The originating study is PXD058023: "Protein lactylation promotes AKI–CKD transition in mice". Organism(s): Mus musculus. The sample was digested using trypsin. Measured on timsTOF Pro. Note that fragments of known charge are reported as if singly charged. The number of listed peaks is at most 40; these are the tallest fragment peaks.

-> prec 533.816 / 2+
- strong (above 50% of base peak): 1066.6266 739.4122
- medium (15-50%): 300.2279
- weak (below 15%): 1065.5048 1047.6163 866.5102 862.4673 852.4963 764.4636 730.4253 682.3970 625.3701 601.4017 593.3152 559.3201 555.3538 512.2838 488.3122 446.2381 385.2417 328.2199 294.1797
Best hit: K(+86.04)IGGIFAFK (very likely)
PTMs: hydroxyisobutyrylation on K1
Calculated mass: 1065.6223 Da
Share of listed intensity explained: 93%
Bonds covered: 6 of 8
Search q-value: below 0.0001
Order not shown by the fragments: F6-A7, F8-K9
Assignments: 294.1797: y2, 300.2279: a2, 328.2199: b2, 385.2417: b3, 512.2838: y4, 555.3538: b5, 625.3701: y5, 682.3970: y6, 739.4122: y7, 852.4963: y8, 1066.6266: p